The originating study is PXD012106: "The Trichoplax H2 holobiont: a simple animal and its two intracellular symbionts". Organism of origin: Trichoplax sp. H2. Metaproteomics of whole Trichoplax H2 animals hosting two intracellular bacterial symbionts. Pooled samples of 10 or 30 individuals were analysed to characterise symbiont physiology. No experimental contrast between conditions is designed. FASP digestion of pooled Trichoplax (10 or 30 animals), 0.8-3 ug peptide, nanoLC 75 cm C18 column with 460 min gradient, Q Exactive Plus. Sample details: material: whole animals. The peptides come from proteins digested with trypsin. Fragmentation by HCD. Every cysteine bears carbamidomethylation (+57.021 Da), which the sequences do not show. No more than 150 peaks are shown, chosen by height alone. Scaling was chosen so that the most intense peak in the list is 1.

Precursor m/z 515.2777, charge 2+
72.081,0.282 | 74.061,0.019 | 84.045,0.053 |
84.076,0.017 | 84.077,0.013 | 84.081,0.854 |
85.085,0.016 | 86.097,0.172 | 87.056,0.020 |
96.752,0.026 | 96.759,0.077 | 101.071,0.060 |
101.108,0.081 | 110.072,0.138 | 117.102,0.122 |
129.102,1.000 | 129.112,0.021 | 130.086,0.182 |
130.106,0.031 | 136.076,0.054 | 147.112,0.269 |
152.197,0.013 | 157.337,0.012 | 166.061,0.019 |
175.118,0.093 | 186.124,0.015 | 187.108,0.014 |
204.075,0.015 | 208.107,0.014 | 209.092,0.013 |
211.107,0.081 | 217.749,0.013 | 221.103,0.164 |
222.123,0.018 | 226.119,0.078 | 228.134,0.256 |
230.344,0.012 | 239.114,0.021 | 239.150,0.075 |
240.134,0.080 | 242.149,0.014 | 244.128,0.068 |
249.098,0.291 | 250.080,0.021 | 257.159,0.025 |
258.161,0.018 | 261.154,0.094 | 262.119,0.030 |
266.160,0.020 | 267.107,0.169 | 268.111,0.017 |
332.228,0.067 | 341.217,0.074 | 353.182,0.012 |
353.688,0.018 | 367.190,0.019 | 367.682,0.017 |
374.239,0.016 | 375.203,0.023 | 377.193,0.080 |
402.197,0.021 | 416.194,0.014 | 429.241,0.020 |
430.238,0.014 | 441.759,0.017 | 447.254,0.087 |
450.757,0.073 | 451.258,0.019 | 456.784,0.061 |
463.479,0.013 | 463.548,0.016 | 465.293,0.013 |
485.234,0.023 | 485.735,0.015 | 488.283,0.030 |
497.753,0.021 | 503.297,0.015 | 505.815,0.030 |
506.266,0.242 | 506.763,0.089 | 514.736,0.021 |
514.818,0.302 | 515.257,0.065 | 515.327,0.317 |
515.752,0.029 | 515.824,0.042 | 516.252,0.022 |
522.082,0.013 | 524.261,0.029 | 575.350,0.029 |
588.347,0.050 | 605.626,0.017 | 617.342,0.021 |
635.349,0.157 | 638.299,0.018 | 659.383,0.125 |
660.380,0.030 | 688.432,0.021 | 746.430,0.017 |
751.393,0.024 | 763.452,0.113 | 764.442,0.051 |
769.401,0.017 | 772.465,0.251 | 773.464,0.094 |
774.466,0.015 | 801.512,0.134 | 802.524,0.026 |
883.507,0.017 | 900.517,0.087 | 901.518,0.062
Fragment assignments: immonium E-H2O (84.05); immonium K-NH3 (84.08); immonium K-NH3 13C (85.09); immonium L/I (86.10); immonium N (87.06); immonium K (101.11); immonium H (110.07); y_1-H2O (129.10); y_1-NH3 (130.09); y_1-H2O 13C (130.11); y_1 (147.11); a_2 (239.11); y_2-NH3 (244.13); b_2-H2O (249.10); y_2 (261.15); b_2 (267.11); b_2 13C (268.11); y_3 (374.24); int FNL (375.20); b_3-H2O (377.19); y_7++ (450.76); y_7++ 13C (451.26); y_4 (488.28); int KFNL (503.30); prec-H2O++ (506.27); prec-H2O++ 13C (506.76); b_4-H2O (524.26); y_5 (635.35); b_5-H2O (638.30); y_6-NH3 (746.43); b_6-H2O (751.39); y_6 (763.45); b_6 (769.40); y_7 (900.52); y_7 13C (901.52)
Suggested sequence: EHKFNLNK
Confidence: 99%
Theoretical neutral mass: 1028.5403 Da
Bonds covered: 7 of 7